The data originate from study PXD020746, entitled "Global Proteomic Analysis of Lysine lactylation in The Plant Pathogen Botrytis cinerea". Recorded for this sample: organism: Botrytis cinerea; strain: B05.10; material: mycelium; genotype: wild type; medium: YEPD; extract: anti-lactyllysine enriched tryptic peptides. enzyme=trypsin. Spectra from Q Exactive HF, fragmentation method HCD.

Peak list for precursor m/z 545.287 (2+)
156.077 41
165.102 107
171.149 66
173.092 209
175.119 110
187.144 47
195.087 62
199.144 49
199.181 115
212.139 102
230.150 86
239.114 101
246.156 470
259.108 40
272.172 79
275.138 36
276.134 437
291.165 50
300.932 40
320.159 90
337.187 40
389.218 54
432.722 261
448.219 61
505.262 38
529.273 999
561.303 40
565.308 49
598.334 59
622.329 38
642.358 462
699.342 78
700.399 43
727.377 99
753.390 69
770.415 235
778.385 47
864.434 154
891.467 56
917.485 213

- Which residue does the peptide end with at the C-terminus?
  Arginine, i.e. R.

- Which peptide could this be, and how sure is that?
  TAFQLPADAR
Confidence: 0.99
Could also be: none

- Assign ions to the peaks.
  173.092	b2
175.119	y1
246.156	y2
276.134	int. FQ
320.159	b3
389.218	int. FQL
448.219	b4
529.273	y5
561.303	b5
642.358	y6
753.390	y7-NH3
770.415	y7
917.485	y8